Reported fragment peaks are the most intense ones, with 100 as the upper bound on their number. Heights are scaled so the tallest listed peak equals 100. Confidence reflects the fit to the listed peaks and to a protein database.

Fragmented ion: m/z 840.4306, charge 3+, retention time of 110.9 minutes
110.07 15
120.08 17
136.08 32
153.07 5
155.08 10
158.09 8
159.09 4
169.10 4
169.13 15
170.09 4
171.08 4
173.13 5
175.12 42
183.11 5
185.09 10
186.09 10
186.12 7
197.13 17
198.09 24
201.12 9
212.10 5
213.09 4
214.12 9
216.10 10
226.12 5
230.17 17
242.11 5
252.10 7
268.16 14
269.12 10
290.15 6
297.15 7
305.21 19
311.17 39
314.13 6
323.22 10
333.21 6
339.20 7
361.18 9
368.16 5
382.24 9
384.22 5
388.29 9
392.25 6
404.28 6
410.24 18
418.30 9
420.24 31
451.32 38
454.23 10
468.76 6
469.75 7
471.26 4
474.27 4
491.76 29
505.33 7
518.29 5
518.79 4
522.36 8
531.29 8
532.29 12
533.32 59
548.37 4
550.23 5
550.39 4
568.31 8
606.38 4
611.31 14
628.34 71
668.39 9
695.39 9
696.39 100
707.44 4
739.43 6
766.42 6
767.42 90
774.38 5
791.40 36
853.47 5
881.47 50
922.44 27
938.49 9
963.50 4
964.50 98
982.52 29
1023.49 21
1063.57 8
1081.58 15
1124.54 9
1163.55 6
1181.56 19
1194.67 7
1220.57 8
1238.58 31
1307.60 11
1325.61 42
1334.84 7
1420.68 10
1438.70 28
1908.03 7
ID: (tmtpro)-DLYANTVLSGGTTMYPGIADR
Certainty: 0.50
Close rivals: (tmtpro)-DLYANTVLSGGTTMYPGLADR (prob. 0.50)
These differ only by I and L, which have the same mass.
Precursor neutral mass: 2518.270 Da
Peak identities under the best match:
136.08 imm Y
155.08 internal PG
158.09 y1-NH3
173.13 internal TV-CO
175.12 y1
183.11 internal TV-H2O
186.09 internal AN
198.09 internal NT-H2O
201.12 internal TV
216.10 internal NT
268.16 internal PGI
290.15 y2
305.21 cleaved tag
339.20 internal PGIA
361.18 y3
392.25 a1
420.24 b1
454.23 internal PGIAD
474.27 y4
505.33 a2
531.29 y5
533.32 b2
611.31 y6-NH3
628.34 y6
668.39 a3
696.39 b3
739.43 a4
767.42 b4
774.38 y7-NH3
791.40 y7
853.47 a5
881.47 b5
922.44 y8
964.50 b6-H2O
982.52 b6
1023.49 y9
1063.57 b7-H2O
1081.58 b7
1124.54 y10
1163.55 y11-H2O
1181.56 y11
1194.67 b8
1220.57 y12-H2O
1238.58 y12
1307.60 y13-H2O
1325.61 y13
1420.68 y14-H2O
1438.70 y14

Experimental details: This sample is of Mus musculus origin. Sample details: material: chondrocytes; extract: total protein (unenriched); fraction: 06. Proteolytic enzyme: trypsin. The mass spectrometer used for acquisition was Orbitrap Fusion Lumos.